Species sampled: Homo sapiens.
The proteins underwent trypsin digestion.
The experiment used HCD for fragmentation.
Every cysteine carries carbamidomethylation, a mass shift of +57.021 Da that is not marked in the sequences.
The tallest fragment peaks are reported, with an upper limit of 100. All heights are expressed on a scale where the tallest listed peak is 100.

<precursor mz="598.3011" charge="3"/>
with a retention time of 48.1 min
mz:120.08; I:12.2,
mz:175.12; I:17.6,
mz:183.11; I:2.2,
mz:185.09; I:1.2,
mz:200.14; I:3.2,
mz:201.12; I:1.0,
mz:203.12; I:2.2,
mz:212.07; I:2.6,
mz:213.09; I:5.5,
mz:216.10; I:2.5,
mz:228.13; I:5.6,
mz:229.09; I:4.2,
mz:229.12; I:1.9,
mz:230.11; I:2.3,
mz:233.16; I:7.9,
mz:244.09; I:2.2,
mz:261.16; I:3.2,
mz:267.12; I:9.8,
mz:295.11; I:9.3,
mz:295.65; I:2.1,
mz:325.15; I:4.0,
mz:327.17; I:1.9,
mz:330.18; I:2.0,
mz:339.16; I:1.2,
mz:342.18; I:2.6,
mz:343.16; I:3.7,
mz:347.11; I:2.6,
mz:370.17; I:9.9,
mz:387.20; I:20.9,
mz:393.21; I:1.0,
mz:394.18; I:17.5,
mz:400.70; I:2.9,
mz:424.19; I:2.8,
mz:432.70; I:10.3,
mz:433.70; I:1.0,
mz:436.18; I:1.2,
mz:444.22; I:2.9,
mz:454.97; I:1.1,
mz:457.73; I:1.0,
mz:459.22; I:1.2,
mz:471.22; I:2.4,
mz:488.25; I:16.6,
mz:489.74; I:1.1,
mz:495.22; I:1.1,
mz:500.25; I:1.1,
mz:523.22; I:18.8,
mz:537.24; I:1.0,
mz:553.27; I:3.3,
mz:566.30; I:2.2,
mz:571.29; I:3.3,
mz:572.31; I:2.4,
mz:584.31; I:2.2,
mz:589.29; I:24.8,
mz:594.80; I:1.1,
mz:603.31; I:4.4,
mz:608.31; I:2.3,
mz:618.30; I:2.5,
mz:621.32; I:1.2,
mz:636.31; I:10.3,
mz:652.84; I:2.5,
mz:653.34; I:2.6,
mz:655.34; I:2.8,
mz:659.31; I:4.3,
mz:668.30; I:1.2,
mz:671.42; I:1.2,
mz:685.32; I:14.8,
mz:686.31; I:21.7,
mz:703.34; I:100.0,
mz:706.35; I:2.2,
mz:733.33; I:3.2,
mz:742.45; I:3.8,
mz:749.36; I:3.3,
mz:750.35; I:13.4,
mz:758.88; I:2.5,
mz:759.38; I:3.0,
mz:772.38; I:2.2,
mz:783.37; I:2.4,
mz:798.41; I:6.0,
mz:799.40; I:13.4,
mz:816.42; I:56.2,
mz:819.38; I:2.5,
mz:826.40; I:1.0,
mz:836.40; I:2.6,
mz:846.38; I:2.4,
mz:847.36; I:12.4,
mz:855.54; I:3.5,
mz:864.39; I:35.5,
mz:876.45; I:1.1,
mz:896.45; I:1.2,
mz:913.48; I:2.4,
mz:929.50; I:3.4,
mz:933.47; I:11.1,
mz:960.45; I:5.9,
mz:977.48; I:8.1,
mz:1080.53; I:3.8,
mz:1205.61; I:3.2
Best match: M(+15.99)FVELNNLLNTTPDR, 0.99
Mods: oxidation on M1
Cleavages seen: 12 of 14
Source protein: Elongator complex protein 6 (ELP6, Q0PNE2)
Protein positions: 1-15
Precursor neutral mass: 1791.881 Da
Ion assignments:
703.34	y6
816.42	y7
864.39	b7
589.29	y5
686.31	y6-NH3
387.20	y3
523.22	b4
175.12	y1
394.18	b3
488.25	y4
685.32	y6-H2O
799.40	y7-NH3
750.35	b6
847.36	b7-NH3
120.08	imm. F
636.31	b5
370.17	y3-NH3
267.12	a2
295.11	b2
977.48	b8
798.41	y7-H2O
960.45	b8-NH3
228.13	internal LN
213.09	internal PD
229.09	internal NN
343.16	y6-H2O^2
929.50	y8
200.14	internal LN-CO
733.33	b6-NH3
342.18	internal LNN
836.40	a7
216.10	internal NT
618.30	b5-H2O
846.38	b7-H2O
471.22	y4-NH3
572.31	b5-CH4SO
913.48	b8-CH4SO
608.31	a5
330.18	b3-CH4SO
229.12	internal VE
185.09	internal PD-CO
459.22	b4-CH4SO
495.22	a4
201.12	internal VE-CO